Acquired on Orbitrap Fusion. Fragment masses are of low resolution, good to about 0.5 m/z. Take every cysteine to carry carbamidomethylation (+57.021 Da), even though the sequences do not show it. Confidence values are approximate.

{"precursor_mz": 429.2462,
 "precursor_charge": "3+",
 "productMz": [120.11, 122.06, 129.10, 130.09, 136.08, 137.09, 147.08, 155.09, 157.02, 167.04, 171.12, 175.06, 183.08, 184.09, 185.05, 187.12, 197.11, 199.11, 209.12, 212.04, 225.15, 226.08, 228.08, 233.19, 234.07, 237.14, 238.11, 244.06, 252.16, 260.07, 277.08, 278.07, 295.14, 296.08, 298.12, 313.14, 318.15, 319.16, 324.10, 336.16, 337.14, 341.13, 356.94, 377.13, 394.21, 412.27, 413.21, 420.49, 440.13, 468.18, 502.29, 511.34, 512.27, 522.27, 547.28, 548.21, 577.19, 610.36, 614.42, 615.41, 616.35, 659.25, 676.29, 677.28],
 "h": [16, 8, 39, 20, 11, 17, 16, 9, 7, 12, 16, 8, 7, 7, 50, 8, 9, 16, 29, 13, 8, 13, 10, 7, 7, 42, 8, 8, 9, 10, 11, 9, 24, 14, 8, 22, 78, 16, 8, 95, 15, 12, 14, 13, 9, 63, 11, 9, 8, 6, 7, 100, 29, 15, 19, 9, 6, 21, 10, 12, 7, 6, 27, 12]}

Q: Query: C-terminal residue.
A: Arginine, symbol R.

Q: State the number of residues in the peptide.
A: Length: 11 residues.

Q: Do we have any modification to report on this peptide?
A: Yes, record a heavy SILAC label on R11.

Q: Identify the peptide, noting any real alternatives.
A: HVVPNEVVVQR(+10.01) (99%)

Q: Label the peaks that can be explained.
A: 185.05 [y1]; 313.14 [y2]; 157.02 [y2^2+]; 412.27 [y3]; 511.34 [y4]; 610.36 [y5]; 237.14 [b2]; 336.16 [b3]; 547.28 [b5]; 676.29 [b6]; 167.04 [y1-H2O]; 295.14 [y2-H2O]; 394.21 [y3-H2O]; 318.15 [b3-H2O]; 659.25 [b6-NH3]; 209.12 [a2]; 413.21 [y3 13C]; 512.27 [y4 13C]; 548.21 [b5 13C]; 677.28 [b6 13C]

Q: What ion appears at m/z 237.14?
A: The ion b2 gives the peak at m/z 237.14; it corresponds to the first 2 residues (HV), charge 1+.

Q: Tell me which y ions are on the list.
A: y1, y2, y3, y4 and y5.

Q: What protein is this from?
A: Gelsolin (GSN, P06396), residues 178 to 188.